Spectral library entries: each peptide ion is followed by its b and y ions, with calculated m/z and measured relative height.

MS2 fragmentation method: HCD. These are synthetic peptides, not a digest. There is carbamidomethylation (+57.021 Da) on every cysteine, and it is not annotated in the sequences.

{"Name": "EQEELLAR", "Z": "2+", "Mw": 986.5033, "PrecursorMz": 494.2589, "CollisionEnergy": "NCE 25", "m_z": [175.119, 236.666, 246.156, 258.108, 359.240, 365.708, 387.151, 429.738, 472.324, 516.194, 601.367, 730.409, 858.468], "RelativeIntensity": [0.602, 0.016, 0.790, 0.146, 0.890, 0.029, 0.033, 0.033, 0.655, 0.018, 0.560, 1.000, 0.020], "ann": ["y1", "y4^2+", "y2", "b2", "y3", "y6^2+", "b3", "y7^2+", "y4", "b4", "y5", "y6", "y7"]}

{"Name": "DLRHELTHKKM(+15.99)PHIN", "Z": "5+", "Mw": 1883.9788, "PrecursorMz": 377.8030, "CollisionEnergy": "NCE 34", "m_z": [133.061, 193.113, 229.118, 246.145, 261.643, 326.164, 334.842, 340.852, 377.540, 382.706, 385.219, 412.229, 420.239, 433.230, 442.245, 480.257, 501.759, 510.774, 522.278, 547.288, 565.807, 651.321, 764.405, 865.453, 1002.512], "RelativeIntensity": [1.000, 0.062, 0.137, 0.073, 0.378, 0.586, 0.020, 0.021, 0.213, 0.359, 0.524, 0.059, 0.075, 0.119, 0.068, 0.094, 0.102, 0.067, 0.501, 0.161, 0.151, 0.302, 0.089, 0.105, 0.026], "ann": ["y1", "b3^2+", "b2", "y2", "b4^2+", "b5^2+", "b8^3+", "y8^3+", "b9^3+", "b6^2+", "b3", "y10^3+", "b10^3+", "b7^2+", "y7^2+", "y4", "b8^2+", "y8^2+", "b4", "b13^3+", "b9^2+", "b5", "b6", "b7", "b8"]}

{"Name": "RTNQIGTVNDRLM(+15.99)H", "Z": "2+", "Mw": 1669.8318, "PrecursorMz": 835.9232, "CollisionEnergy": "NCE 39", "m_z": [156.077, 258.156, 372.199, 500.258, 613.342, 628.329, 670.363, 684.871, 758.388, 771.411, 870.479, 984.522, 1099.549], "RelativeIntensity": [1.000, 0.070, 0.186, 0.206, 0.171, 0.727, 0.113, 0.155, 0.108, 0.203, 0.189, 0.155, 0.898], "ann": ["y1", "b2", "b3", "b4", "b5", "b11^2+", "b6", "b12^2+", "b13^2+", "b7", "b8", "b9", "b10"]}

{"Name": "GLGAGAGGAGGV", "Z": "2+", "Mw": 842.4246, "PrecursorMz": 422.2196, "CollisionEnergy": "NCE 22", "m_z": [118.086, 171.113, 175.108, 228.134, 232.129, 299.171, 303.166, 356.193, 360.188, 417.209, 427.230, 541.273, 545.268, 612.310, 616.305, 669.331, 673.326, 726.353], "RelativeIntensity": [1.000, 0.363, 0.614, 0.393, 0.509, 0.246, 0.170, 0.085, 0.154, 0.734, 0.278, 0.092, 0.431, 0.120, 0.102, 0.215, 0.342, 0.552], "ann": ["y1", "b2", "y2", "b3", "y3", "b4", "y4", "b5", "y5", "y6", "b6", "b8", "y8", "b9", "y9", "b10", "y10", "b11"]}

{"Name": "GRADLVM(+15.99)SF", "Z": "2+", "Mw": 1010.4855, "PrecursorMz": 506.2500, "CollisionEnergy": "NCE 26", "m_z": [166.086, 253.118, 306.677, 380.195, 400.154, 400.194, 423.711, 499.222, 513.278, 612.346, 759.382, 846.414], "RelativeIntensity": [0.580, 0.707, 0.050, 0.276, 0.210, 0.043, 0.081, 0.023, 0.206, 1.000, 0.919, 0.260], "ann": ["y1", "y2", "b6^2+", "b7^2+", "y3", "b4", "b8^2+", "y4", "b5", "b6", "b7", "b8"]}

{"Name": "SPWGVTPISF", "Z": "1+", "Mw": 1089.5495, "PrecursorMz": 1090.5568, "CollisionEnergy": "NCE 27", "m_z": [166.086, 185.092, 253.118, 366.202, 371.171, 428.193, 463.255, 527.261, 564.303, 628.309, 663.371, 720.393, 725.362, 838.446, 906.472, 925.478, 1003.525], "RelativeIntensity": [0.003, 0.041, 0.051, 0.022, 0.124, 0.284, 0.624, 0.524, 0.551, 1.000, 0.013, 0.048, 0.066, 0.233, 0.088, 0.107, 0.039], "ann": ["y1", "b2", "y2", "y3", "b3", "b4", "y4", "b5", "y5", "b6", "y6", "y7", "b7", "b8", "y8", "b9", "y9"]}

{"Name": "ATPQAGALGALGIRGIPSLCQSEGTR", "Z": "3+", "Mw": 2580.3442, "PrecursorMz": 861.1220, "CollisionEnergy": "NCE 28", "m_z": [173.092, 175.119, 333.188, 398.203, 469.241, 567.764, 597.299, 710.383, 730.867, 767.405, 787.409, 815.920, 838.442, 872.462, 907.981, 936.491, 993.033, 1028.552, 1057.063, 1092.581, 1134.521, 1156.611, 1205.137], "RelativeIntensity": [0.094, 0.033, 0.045, 0.046, 0.062, 0.128, 0.031, 0.035, 0.019, 0.021, 0.030, 0.133, 0.023, 0.108, 0.099, 0.594, 0.354, 0.161, 0.714, 1.000, 0.180, 0.213, 0.323], "ann": ["b2", "y1", "y3", "b4", "b5", "y10^2+", "b7", "b8", "y13^2+", "b9", "y14^2+", "y15^2+", "b10", "y16^2+", "y17^2+", "y18^2+", "y19^2+", "y20^2+", "y21^2+", "y22^2+", "y10", "y23^2+", "y24^2+"]}

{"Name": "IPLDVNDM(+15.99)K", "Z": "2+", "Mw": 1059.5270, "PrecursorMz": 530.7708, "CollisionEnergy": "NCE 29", "m_z": [147.113, 211.144, 294.148, 324.228, 409.175, 425.702, 439.255, 474.229, 523.218, 538.324, 622.286, 737.313, 767.393, 850.398, 947.450], "RelativeIntensity": [0.013, 0.135, 0.125, 0.012, 0.008, 0.009, 0.018, 1.000, 0.031, 0.007, 0.050, 0.184, 0.056, 0.187, 0.146], "ann": ["y1", "b2", "y2", "b3", "y3", "y7^2+", "b4", "y8^2+", "y4", "b5", "y5", "y6", "b7", "y7", "y8"]}

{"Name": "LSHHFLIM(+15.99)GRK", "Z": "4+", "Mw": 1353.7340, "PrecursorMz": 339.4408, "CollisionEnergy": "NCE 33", "m_z": [147.113, 180.621, 201.123, 238.124, 254.139, 303.214, 310.681, 311.658, 338.182, 360.235, 367.223, 368.200, 385.547, 475.241, 507.271, 620.355, 622.310, 733.439, 735.394, 880.507], "RelativeIntensity": [0.233, 0.016, 0.082, 0.023, 0.190, 0.039, 0.149, 0.150, 0.069, 0.714, 0.055, 0.035, 0.031, 0.062, 1.000, 0.359, 0.440, 0.133, 0.034, 0.062], "ann": ["y1", "y3^2+", "b2", "b4^2+", "y4^2+", "y2", "y5^2+", "b5^2+", "b3", "y3", "y6^2+", "b6^2+", "y9^3+", "b4", "y4", "y5", "b5", "y6", "b6", "y7"]}

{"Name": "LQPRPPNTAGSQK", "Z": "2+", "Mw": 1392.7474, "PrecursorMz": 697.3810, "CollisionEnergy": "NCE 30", "m_z": [147.113, 242.150, 275.171, 362.203, 419.225, 490.262, 495.304, 576.810, 640.839, 899.458, 975.537, 1032.558, 1119.591, 1152.612, 1247.649], "RelativeIntensity": [0.152, 0.420, 0.040, 0.089, 0.111, 0.043, 0.186, 1.000, 0.058, 0.278, 0.126, 0.149, 0.172, 0.731, 0.106], "ann": ["y1", "b2", "y2", "y3", "y4", "y5", "b4", "y11^2+", "y12^2+", "y9", "b9", "b10", "b11", "y11", "b12"]}

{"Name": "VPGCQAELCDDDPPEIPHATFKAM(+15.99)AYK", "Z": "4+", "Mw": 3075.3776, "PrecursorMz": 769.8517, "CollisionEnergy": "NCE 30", "m_z": [147.113, 197.128, 243.132, 310.176, 381.213, 414.181, 523.771, 528.249, 540.613, 542.239, 572.964, 599.286, 611.306, 613.276, 640.826, 697.368, 727.381, 742.319, 761.890, 810.416, 855.403, 858.943, 874.449, 916.456, 975.497, 1015.434, 1031.483, 1130.460, 1245.487, 1280.646, 1360.514], "RelativeIntensity": [0.078, 0.028, 0.017, 0.015, 0.018, 0.015, 0.019, 0.017, 0.079, 0.098, 0.703, 0.024, 0.020, 0.196, 0.243, 0.067, 0.024, 0.539, 0.105, 0.572, 0.417, 1.000, 0.059, 0.024, 0.064, 0.079, 0.067, 0.024, 0.022, 0.172, 0.156], "ann": ["y1", "b2", "y6^3+", "y2", "y3", "b4", "y9^2+", "y4", "y14^3+", "b5", "y15^3+", "y5", "y16^3+", "b6", "y11^2+", "y12^2+", "y6", "b7", "y13^2+", "y14^2+", "b8", "y15^2+", "y7", "y16^2+", "y8", "b9", "y18^2+", "b10", "b11", "y11", "b12"]}

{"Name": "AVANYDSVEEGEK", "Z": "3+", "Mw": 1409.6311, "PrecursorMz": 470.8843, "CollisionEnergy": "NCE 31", "m_z": [147.113, 171.113, 276.155, 333.177, 462.219, 591.262, 690.330, 777.362, 892.389, 1055.453], "RelativeIntensity": [0.559, 0.632, 0.299, 0.407, 0.596, 1.000, 0.319, 0.238, 0.302, 0.386], "ann": ["y1", "b2", "y2", "y3", "y4", "y5", "y6", "y7", "y8", "y9"]}